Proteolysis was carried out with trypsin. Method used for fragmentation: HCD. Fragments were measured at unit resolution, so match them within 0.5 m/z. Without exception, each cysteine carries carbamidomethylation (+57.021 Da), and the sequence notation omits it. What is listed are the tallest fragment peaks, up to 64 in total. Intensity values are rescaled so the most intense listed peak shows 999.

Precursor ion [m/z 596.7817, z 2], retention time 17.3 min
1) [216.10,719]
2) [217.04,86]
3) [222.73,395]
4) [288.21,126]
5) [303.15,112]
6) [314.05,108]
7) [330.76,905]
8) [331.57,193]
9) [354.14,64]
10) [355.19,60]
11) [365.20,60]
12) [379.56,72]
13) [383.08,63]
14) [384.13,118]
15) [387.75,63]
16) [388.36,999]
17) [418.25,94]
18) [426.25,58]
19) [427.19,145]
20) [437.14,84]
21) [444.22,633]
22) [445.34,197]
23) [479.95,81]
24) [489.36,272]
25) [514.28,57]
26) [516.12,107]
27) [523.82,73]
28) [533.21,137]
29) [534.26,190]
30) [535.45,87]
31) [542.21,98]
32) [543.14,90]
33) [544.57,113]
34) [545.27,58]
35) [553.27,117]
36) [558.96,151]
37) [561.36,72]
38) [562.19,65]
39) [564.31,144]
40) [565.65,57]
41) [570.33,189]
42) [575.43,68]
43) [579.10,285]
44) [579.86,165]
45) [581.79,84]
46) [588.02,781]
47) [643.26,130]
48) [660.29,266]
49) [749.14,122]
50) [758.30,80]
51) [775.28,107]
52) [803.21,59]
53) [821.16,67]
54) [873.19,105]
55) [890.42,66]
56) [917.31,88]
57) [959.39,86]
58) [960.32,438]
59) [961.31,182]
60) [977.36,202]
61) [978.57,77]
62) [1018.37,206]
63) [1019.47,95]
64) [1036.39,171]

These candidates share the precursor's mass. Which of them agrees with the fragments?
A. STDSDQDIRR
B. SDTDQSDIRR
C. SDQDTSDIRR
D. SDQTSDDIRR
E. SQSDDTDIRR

The answer is E. b and y ions matched in the spectrum: 7 for A, 8 for B, 7 for C, 7 for D and 17 for E.

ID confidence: 99%
Annotated peaks:
444.22: y(3)
660.29: y(5)
330.76: y(5)++
775.28: y(6)
388.36: y(6)++
890.42: y(7)
977.36: y(8)
489.36: y(8)++
553.27: y(9)++
216.10: b(2)
303.15: b(3)
418.25: b(4)
533.21: b(5)
749.14: b(7)
1018.37: b(9)
314.05: y(2)-NH3
426.25: y(3)-H2O
427.19: y(3)-NH3
542.21: y(4)-NH3
643.26: y(5)-NH3
758.30: y(6)-NH3
959.39: y(8)-H2O
960.32: y(8)-NH3
516.12: b(5)-NH3
588.02: prec-H2O++
445.34: y(3) M+1
961.31: y(8)-NH3 M+1
1019.47: b(9) M+1